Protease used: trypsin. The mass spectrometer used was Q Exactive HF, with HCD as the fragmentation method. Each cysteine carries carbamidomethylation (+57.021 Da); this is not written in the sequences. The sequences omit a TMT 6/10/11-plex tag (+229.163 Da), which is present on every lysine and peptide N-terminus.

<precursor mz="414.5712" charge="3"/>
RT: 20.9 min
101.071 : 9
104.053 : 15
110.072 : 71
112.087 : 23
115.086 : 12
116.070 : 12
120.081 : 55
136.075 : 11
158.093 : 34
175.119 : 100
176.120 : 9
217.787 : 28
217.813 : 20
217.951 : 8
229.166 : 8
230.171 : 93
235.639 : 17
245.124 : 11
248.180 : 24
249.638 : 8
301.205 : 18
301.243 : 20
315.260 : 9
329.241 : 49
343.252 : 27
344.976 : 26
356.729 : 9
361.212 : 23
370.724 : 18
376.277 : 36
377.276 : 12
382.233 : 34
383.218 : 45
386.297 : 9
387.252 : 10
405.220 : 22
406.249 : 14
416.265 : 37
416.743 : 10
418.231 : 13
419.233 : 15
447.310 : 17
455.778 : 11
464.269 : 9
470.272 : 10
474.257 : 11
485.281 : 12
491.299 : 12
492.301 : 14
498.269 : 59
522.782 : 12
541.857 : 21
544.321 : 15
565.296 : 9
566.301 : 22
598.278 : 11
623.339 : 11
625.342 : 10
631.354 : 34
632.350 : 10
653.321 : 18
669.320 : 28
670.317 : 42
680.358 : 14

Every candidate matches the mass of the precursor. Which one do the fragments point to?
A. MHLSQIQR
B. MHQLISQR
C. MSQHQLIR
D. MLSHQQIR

MHLSQIQR (A).

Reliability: very strong
What each peak is:
mz,ion
101.071,imm. Q
104.053,imm. M
110.072,imm. H
112.087,imm. R-17
158.093,y1-17
175.119,y1
230.171,intact tag
249.638,b2^2+
361.212,b1
405.220,b5-17^2+
416.265,y3
470.272,b6^2+
498.269,b2
544.321,y4
631.354,y5